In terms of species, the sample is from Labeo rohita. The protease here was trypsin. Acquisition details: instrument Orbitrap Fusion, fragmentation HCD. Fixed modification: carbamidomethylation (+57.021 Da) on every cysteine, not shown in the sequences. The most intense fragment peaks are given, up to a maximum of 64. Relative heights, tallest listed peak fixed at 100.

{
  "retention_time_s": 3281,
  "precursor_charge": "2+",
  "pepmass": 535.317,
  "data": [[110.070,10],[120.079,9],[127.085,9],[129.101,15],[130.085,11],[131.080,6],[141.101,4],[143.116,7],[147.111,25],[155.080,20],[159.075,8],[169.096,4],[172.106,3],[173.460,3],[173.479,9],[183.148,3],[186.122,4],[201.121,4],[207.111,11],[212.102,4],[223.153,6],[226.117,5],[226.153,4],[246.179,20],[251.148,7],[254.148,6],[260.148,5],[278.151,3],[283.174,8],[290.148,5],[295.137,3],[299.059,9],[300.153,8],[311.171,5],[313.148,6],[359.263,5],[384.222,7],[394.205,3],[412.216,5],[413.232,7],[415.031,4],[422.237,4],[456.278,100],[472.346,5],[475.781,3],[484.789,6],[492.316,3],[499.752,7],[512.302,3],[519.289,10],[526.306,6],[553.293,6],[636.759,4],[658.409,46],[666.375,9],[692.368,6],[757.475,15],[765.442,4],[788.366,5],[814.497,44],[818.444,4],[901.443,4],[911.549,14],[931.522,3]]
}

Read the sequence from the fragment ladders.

The 2+ precursor at m/z 535.317 corresponds to a neutral mass of 1068.619 Da.

y-ion ladder, read starting at the C-terminus, from H2O plus a proton (19.018):
y1 147.111: +128.093 = K
y2 246.179: +99.068 = V
y3 359.263: +113.084 = L/I
y4 472.346: +113.083 = L/I
y ion 658.409: +186.063 = perhaps W, or A + D, or E + G (order unknown)
y ion 757.475: +99.066 = V
y ion 814.497: +57.022 = G
y ion 911.549: +97.052 = P
Delta (MH+ - last y): 158.08 = perhaps A + S, or G + T (order unknown)

The b series is read from the N-terminus and starts from a proton (1.007):
b2 159.075: +158.068 = perhaps A + S, or G + T (order unknown)
b4 313.148: +154.073 = perhaps G + P (order unknown)
b5 412.216: +99.068 = V

That gives <gap 158.068>PGV<gap 186.063>LLVK; these steps do not settle the rest. Leu and Ile weigh the same, so both are written L.

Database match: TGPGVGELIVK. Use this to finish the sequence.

The gap of 158.068 is TG, calculated 158.069.
The gap of 186.063 is GE, calculated 186.064.
The peptide's calculated mass is 1068.618 Da.

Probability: 0.99
Interpreted peaks: 127.09 -> internal GP-CO, 129.10 -> y1-H2O, 130.09 -> y1-NH3, 131.08 -> a2, 147.11 -> y1, 155.08 -> internal GP, 159.08 -> b2, 212.10 -> internal GPG, 246.18 -> y2, 254.15 -> internal PGV, 295.14 -> b4-H2O, 300.15 -> internal GEL, 311.17 -> internal GPGV, 313.15 -> b4, 359.26 -> y3, 384.22 -> a5, 394.21 -> b5-H2O, 412.22 -> b5, 456.28 -> y9(2+), 472.35 -> y4, 475.78 -> y10-H2O(2+), 484.79 -> y10(2+), 526.31 -> prec-H2O(2+), 553.29 -> internal PGVGEL, 658.41 -> y6, 757.48 -> y7, 814.50 -> y8, 911.55 -> y9